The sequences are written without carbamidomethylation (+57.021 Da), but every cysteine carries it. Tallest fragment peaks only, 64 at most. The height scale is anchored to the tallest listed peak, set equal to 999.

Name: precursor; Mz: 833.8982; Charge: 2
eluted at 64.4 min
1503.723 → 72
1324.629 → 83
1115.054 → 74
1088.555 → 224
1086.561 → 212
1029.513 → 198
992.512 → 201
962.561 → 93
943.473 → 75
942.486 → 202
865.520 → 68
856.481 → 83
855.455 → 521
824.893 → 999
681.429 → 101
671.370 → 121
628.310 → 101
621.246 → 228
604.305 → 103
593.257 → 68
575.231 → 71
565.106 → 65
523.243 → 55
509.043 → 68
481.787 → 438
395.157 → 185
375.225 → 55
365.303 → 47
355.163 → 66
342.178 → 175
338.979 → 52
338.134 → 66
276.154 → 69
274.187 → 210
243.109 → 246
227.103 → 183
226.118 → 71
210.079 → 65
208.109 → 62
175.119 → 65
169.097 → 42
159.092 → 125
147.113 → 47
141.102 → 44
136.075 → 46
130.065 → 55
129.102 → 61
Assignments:
- 129.102: y1-H2O
- 141.102: PA-CO internal
- 147.113: y1
- 169.097: PA internal
- 208.109: b2-H2O
- 226.118: b2
- 227.103: PE internal
- 276.154: y2
- 338.134: b3-NH3
- 355.163: b3
- 375.225: y3
- 395.157: b4-NH3
- 621.246: b6-NH3
- 628.310: y13 2+
- 671.370: y7
- 824.893: prec-H2O 2+
- 855.455: y9
- 942.486: y10
- 1029.513: y11
Proposed sequence: QPEGPESSPSPAGAVEK (confidence 0.99)
Mods: none
Intensity explained: 51%
Neutral mass: 1665.782 Da
Order not shown by the fragments: Q1-P2, P5-E6, P9-S10, P11-A14

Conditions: Source species: Homo sapiens. The digesting enzyme was trypsin. Peptide fragmentation: HCD.